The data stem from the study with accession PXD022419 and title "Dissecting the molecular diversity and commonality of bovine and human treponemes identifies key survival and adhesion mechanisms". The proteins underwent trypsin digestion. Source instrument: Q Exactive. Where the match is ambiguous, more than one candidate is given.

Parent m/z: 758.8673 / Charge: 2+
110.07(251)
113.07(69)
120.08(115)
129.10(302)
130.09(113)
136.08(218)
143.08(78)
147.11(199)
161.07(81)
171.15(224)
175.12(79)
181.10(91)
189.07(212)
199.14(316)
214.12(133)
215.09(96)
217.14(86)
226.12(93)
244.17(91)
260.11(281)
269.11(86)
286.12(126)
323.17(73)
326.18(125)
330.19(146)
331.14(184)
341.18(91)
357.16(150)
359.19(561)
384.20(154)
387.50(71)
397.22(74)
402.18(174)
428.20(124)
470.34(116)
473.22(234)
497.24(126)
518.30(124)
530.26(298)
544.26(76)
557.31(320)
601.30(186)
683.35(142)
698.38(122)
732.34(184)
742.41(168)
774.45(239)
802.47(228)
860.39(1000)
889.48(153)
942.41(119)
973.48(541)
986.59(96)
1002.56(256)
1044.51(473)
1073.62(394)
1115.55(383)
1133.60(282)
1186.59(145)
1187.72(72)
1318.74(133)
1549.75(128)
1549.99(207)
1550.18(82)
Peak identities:
- 147.11: y1
- 359.19: y3
- 530.26: y5
- 601.30: y6
- 732.34: y7
- 860.39: y9
- 973.48: y10
- 1115.55: y12
- 1186.59: y13
- 189.07: b2
- 260.11: b3
- 331.14: b4
- 402.18: b5
- 473.22: b6
- 544.26: b7
- 129.10: y1-H2O
- 130.09: y1-NH3
- 341.18: y3-H2O
- 161.07: a2
- 143.08: int(AA)
- 214.12: int(AAA)
Best hit: GMAAAAAIGAMAGNPDK (99%)
Modified residues: none; Elemental formula: C62H105N19O21S2; Precursor error: +1.8 ppm; Bond coverage: 12 of 16; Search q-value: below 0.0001; Measured neutral mass: 1515.720 Da